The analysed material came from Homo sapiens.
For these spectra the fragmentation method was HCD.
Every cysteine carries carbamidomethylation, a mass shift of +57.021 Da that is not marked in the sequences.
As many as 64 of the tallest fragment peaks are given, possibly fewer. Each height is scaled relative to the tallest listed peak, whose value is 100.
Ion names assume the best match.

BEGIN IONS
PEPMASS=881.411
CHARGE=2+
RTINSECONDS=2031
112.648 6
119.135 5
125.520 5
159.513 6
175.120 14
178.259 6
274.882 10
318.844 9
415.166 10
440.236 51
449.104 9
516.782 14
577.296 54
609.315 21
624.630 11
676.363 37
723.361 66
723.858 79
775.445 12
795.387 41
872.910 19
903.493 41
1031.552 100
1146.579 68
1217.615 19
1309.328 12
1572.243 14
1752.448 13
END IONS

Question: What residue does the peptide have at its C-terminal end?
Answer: Residue: arginine (R).

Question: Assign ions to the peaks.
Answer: y1 at 175.120; PMAN(deam) internal at 415.166; y3 at 440.236; y4 at 577.296; y12++ at 609.315; y5 at 676.363; y14++ at 723.361; y14++ isotope at 723.858; y6 at 775.445; y16++ at 795.387; y8 at 903.493; y10 at 1031.552; y11 at 1146.579; y12 at 1217.615

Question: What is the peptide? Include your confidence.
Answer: GDGSPMAN(deam)GAGAVVHHQR, confident